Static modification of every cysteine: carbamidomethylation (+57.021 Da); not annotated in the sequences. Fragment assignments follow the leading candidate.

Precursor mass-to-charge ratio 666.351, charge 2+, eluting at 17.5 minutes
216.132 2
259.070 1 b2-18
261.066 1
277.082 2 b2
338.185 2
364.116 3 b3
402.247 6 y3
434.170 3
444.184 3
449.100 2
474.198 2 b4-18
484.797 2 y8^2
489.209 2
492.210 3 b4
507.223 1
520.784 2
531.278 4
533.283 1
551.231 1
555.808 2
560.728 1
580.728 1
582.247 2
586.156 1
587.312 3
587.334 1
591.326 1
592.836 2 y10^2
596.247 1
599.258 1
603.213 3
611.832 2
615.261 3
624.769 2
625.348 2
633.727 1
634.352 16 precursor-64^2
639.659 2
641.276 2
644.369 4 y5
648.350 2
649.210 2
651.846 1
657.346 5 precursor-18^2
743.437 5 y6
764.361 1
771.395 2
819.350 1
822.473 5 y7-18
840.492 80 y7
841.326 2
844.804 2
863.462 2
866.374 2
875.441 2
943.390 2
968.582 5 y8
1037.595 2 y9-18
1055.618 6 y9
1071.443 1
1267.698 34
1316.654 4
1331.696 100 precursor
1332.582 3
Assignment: M(+15.99)ESKPVLEVQR
How sure: 99%
PTMs: oxidation on M1; Explained intensity: 67%; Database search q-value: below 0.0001; Neutral mass: 1330.687 Da; Residues whose order the peaks leave open: L7-E8, V9-R11

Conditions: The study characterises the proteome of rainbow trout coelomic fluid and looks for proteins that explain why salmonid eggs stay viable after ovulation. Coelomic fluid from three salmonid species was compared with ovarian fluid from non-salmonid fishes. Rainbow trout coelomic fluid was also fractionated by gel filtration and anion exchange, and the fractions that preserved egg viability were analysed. Digestion: trypsin. Acquisition instrument: timsTOF Pro.